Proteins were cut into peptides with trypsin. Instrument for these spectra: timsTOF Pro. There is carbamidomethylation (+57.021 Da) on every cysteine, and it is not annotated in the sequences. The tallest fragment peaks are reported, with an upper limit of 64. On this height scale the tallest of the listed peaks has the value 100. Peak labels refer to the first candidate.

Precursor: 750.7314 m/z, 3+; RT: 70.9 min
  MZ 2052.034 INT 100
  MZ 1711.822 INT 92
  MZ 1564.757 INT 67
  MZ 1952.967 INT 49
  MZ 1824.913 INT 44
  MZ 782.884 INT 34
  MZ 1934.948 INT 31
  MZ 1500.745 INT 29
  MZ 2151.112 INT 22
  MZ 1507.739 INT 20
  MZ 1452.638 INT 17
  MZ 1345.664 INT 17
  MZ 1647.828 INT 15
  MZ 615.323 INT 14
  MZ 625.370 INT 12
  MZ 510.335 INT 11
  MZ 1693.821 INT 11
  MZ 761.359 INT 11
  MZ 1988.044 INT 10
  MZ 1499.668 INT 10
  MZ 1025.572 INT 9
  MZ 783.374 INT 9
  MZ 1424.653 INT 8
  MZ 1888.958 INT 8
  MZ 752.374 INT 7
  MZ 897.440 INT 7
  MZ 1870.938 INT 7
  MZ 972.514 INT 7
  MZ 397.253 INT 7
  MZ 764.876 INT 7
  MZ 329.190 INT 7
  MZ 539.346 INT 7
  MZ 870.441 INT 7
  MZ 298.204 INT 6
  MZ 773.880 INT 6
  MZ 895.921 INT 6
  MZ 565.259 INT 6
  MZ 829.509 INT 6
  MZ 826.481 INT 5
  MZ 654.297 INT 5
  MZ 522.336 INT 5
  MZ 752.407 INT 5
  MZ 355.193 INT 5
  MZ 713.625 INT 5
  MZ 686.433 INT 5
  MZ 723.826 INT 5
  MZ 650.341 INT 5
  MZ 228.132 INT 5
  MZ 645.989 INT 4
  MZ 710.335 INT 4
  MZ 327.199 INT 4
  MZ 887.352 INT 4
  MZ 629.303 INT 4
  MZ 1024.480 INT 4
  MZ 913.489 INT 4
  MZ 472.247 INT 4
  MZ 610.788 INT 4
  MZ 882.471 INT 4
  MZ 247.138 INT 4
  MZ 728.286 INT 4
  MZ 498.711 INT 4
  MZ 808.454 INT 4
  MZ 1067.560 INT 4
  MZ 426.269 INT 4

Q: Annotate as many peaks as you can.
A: y3 at 397.253 | y4 at 510.335 | y5 at 625.370 | y8 at 972.514 | y10++ at 615.323 | y12 at 1507.739 | y13 at 1564.757 | y13++ at 782.884 | y14 at 1711.822 | y15 at 1824.913 | y16 at 1952.967 | y17 at 2052.034 | y18 at 2151.112 | b4 at 426.269 | b5 at 539.346 | y7-NH3 at 808.454 | y13-H2O++ at 773.880 | y14-CH4SO at 1647.828 | y14-H2O at 1693.821 | y16-H2O at 1934.948 | y17-CH4SO at 1988.044 | internal VQ at 228.132 | internal VVQ at 327.199

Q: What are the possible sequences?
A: VVVQLFGYDKEM(ox)TVDLHLK
Confidence: very high, 99%